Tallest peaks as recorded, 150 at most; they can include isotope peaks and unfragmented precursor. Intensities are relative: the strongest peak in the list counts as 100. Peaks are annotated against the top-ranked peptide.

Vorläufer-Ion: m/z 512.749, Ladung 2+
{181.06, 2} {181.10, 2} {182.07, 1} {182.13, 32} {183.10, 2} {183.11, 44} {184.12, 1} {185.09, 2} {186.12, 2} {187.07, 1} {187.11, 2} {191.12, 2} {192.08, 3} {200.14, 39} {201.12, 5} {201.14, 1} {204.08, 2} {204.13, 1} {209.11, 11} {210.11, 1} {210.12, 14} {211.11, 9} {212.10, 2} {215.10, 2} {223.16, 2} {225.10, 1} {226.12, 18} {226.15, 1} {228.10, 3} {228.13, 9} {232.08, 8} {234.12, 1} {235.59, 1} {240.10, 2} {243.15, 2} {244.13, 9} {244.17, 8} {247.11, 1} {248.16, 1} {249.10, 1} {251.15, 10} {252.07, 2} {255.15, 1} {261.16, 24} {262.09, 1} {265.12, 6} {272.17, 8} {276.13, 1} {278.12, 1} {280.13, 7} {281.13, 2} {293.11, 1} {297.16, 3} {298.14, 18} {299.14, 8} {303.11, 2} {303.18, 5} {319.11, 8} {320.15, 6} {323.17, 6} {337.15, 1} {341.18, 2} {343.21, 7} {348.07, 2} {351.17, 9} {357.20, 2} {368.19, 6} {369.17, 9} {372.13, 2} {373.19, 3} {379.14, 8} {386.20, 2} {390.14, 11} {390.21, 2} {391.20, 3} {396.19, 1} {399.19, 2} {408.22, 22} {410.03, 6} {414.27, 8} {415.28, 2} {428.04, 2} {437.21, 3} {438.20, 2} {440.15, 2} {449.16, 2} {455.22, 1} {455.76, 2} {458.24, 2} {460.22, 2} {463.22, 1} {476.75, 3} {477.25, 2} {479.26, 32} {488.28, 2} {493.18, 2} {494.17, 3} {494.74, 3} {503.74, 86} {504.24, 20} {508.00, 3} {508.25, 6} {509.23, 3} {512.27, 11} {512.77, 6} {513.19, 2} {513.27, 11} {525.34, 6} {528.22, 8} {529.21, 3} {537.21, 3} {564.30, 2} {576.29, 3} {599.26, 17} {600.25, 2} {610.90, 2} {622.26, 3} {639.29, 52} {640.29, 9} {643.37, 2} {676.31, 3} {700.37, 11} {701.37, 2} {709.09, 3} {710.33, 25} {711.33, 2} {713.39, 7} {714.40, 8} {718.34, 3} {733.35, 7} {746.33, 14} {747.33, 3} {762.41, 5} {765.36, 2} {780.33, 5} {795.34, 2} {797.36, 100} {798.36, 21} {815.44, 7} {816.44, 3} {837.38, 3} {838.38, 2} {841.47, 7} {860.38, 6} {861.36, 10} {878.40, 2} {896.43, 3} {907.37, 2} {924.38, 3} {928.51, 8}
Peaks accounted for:
internal VS 187.11
a2 200.14
a2 13C 201.14
internal AC(cam)-CO 204.08
b2-H2O 210.12
b2-NH3 211.11
b2 228.13
internal AC(cam) 232.08
y2-H2O 243.15
y2-NH3 244.13
y2 261.16
b3-H2O 297.16
b3-NH3 298.14
internal AC(cam)A 303.11
internal SAC(cam) 319.11
y5^2 320.15
b4-H2O 368.19
b4-NH3 369.17
internal C(cam)AF 379.14
b4 386.20
internal SAC(cam)A 390.14
y3-H2O 390.21
y3-NH3 391.20
y7^2 399.19
y3 408.22
y4 479.26
precursor-H2O^2 503.74
precursor-H2O^2 13C 504.24
b5-H2O 528.22
b5-NH3 529.21
b6-H2O 599.26
b6-NH3 600.25
y5-NH3 622.26
y5 639.29
y5 13C 640.29
y6 710.33
y6 13C 711.33
b7-H2O 746.33
b7-H2O 13C 747.33
y7-NH3 780.33
y7 797.36
y7 13C 798.36
b8-NH3 861.36
y8 896.43
Likeliest peptide: QVSAC(cam)AFNK
Confidence: almost certain, 99%
Modified residues: carbamidomethylation on C5; Calculated mass: 1023.4808 Da; Intensity explained: 58%; Protein match: Heat shock protein 105 kDa (HSPH1, Q92598); Residues: 209-217; Taxon: Homo sapiens; Residues the ladder does not order: N8-K9

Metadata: Origin (species): Homo sapiens. Experimental condition: material: cell lysate tryptic digest; method: 1D RP UHPLC-MS/MS, 480 min gradient. The data were collected using HCD fragmentation.